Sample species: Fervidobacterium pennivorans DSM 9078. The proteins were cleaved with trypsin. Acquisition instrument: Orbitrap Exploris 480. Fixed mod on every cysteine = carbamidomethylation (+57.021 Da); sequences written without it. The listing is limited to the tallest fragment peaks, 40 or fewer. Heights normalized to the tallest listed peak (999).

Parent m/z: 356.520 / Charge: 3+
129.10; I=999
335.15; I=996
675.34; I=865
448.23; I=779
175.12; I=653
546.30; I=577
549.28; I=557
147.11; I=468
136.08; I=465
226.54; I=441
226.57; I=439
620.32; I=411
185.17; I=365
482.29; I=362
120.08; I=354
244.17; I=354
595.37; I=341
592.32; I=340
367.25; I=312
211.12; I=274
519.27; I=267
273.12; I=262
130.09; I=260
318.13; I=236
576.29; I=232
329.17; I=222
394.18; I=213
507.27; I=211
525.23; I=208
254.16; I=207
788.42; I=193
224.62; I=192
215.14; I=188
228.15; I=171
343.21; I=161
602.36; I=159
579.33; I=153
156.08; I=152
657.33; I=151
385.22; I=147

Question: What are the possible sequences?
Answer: ARYTGALCR (prob. 99%)

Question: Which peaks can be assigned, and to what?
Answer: 335.15 [y2+], 448.23 [y3+], 175.12 [y1+], 549.28 [b5+], 136.08 [imm. Y], 620.32 [b6+], 592.32 [a6+], 211.12 [b2-NH3+], 519.27 [y4+], 318.13 [y2-NH3+], 576.29 [y5+], 224.62 [y3++], 228.15 [b2+]

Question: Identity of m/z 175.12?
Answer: Peak at m/z 175.12, assigned y1+: the last residue (R), charge 1+.

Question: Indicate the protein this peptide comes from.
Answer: Small ribosomal subunit protein uS4 (rpsD, H9UD70), residues 2 to 10.

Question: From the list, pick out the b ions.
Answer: b2, b5 and b6.